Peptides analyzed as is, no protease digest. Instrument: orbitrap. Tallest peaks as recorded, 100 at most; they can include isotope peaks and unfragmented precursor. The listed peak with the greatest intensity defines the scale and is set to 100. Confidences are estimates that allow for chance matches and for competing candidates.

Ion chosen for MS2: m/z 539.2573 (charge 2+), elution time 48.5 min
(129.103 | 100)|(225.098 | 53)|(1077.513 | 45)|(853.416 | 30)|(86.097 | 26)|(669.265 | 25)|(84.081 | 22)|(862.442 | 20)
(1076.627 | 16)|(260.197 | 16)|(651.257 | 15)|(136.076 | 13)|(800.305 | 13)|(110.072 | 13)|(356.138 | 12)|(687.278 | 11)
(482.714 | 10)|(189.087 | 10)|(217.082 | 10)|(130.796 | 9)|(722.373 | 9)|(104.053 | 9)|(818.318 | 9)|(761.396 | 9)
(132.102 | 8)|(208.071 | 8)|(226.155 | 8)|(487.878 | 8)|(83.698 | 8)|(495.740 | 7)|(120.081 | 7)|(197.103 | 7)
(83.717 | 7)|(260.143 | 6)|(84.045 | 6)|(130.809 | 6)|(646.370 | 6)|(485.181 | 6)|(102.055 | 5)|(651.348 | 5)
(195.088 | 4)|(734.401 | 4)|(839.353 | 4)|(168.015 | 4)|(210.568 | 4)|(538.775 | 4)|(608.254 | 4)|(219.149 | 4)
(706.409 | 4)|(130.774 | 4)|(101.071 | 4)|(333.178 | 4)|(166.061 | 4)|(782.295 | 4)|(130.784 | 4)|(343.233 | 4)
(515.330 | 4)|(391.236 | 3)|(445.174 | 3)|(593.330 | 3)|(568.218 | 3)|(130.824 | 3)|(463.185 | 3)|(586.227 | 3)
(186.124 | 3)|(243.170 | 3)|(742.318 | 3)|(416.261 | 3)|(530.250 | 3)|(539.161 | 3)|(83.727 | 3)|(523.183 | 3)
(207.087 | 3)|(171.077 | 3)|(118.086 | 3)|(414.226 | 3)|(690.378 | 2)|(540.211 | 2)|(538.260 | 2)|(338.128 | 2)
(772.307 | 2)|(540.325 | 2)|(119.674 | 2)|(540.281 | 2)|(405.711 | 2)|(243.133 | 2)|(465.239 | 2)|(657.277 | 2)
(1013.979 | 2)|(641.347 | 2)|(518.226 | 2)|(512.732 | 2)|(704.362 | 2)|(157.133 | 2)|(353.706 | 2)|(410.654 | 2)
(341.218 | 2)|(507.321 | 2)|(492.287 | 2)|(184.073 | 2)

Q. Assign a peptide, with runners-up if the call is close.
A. SHMETTMKL
Certainty: 99%

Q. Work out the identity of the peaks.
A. imm E-H2O = 84.045 | imm K-NH3 = 84.081 | imm L/I = 86.097 | imm E = 102.055 | imm M = 104.053 | imm H = 110.072 | y(1) = 132.102 | a(2) = 197.103 | b(2)-H2O = 207.087 | b(2) = 225.098 | y(2)-NH3 = 243.170 | y(2) = 260.197 | b(3)-H2O = 338.128 | b(3) = 356.138 | y(3) = 391.236 | internal-METT = 463.185 | b(4) = 485.181 | y(4) = 492.287 | y(8)^2+ = 495.740 | precursor-H2O^2+ = 530.250 | b(5)-H2O = 568.218 | b(5) = 586.227 | y(5) = 593.330 | b(6)-H2O = 669.265 | b(6) = 687.278 | y(6)-H2O = 704.362 | y(6) = 722.373 | b(7)-H2O = 800.305 | b(7) = 818.318 | y(7) = 853.416 | precursor = 1077.513

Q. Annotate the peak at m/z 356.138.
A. The annotation at m/z 356.138 is b(3), which stands for the first 3 residues (SHM), charge 1+.

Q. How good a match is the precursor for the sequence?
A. Error in ppm: +0.6 (calculated m/z 539.2570).

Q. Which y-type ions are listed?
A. y1, y2, y3, y4, y5, y6, y7 and y8.